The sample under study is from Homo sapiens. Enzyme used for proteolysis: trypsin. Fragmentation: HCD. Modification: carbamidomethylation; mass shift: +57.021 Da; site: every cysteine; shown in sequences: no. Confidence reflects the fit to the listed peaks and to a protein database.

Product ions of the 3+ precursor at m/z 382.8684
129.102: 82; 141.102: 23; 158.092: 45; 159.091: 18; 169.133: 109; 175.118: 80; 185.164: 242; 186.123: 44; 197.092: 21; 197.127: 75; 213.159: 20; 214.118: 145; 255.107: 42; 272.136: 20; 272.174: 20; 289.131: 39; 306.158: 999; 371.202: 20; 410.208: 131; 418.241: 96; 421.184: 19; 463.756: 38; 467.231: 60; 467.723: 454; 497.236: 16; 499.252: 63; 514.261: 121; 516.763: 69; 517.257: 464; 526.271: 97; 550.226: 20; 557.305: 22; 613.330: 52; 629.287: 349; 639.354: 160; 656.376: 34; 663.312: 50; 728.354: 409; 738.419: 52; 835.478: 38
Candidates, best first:
  LVDRLEN(+0.98)MR (confident, 99%)
Modified residues: deamidation on N7 | Theoretical neutral mass: 1145.5863 Da | Error: -2.5 ppm | Cleavages seen: 8 of 8 | Organism: Homo sapiens
Peaks accounted for:
306.16  y2+
517.26  y8++
467.72  y7++
185.16  a2+
410.21  y6++
514.26  internal DRLE
175.12  y1+
663.31  y5+
158.09  y1-NH3+
289.13  y2-NH3+
213.16  b2+
272.14  internal DR
371.20  internal VDR
550.23  y4+
421.18  y3+